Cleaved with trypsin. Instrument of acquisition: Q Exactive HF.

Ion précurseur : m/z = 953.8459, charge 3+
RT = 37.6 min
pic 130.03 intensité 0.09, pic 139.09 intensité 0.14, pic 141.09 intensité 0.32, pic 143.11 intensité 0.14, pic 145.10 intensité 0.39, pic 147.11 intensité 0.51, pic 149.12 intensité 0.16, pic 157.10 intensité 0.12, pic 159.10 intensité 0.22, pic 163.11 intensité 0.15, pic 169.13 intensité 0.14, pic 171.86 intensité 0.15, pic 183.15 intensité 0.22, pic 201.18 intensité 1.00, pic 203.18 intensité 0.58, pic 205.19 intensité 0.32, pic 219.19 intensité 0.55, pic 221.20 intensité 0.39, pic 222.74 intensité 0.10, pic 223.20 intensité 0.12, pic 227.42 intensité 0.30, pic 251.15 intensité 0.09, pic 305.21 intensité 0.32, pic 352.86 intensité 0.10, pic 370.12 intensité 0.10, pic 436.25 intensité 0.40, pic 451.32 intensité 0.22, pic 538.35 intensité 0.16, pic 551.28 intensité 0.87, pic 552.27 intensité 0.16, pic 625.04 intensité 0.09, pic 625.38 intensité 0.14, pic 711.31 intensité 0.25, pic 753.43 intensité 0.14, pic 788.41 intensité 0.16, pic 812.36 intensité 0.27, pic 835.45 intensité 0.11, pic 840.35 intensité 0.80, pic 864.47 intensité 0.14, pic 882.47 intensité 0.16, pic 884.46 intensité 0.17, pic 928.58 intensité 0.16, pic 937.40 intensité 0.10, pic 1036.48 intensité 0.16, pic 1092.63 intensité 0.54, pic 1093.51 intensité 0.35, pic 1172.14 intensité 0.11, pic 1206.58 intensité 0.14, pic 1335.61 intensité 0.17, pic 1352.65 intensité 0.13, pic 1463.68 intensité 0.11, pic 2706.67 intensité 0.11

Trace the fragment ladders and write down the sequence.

The precursor ion (m/z 953.8459, charge 3+) has a neutral mass of 2858.516 Da.

y ions, from the C-terminus, starting at water plus a proton (19.018):
y1 451.32: +432.30 = K(+304.21)
y2 538.35: +87.03 = S
y3 625.38: +87.03 = S
y4 753.43: +128.05 = Q
y5 882.47: +129.04 = E
y? 1092.63: +210.16 = an open gap
From the final y ion to the full peptide (MH+): 1766.89 = an open gap

In the b series, reading runs from the N-terminus and begins at a proton (1.007):
b1 436.25: +435.24 = M with the terminal +304.21
b2 551.28: +115.03 = D
b3 711.31: +160.03 = C(+57.02)
b4 840.35: +129.04 = E
b5 937.40: +97.05 = P
b6 1036.48: +99.08 = V
b7 1093.51: +57.03 = G
b8 1206.58: +113.07 = L/I
b9 1335.61: +129.03 = E

Joining the ladders at b 1335.61 and y 1092.63: 432.29 = K(+304.21)

That gives [iTRAQ8plex]-MDC[Carbamidomethyl]EPVGLEK[iTRAQ8plex]<210.16>EQSSK[iTRAQ8plex]; these steps do not settle the rest. Each L may be isoleucine.

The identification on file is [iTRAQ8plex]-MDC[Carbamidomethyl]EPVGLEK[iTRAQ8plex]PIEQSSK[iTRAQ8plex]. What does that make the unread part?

PI weighs 210.137, for the gap of 210.16.
The whole peptide comes to 2858.529 Da, against 2858.516 measured.

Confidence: 99%
Peaks accounted for: 305.21 (whole tag), 436.25 (b1), 451.32 (y1), 538.35 (y2), 551.28 (b2), 625.38 (y3), 711.31 (b3), 753.43 (y4), 812.36 (a4), 840.35 (b4), 864.47 (y5-18), 882.47 (y5), 884.46 (b10(2+)), 928.58 (internal PVGLEK[iTRAQ8plex]), 937.40 (b5), 1036.48 (b6), 1092.63 (y7), 1093.51 (b7), 1206.58 (b8), 1335.61 (b9)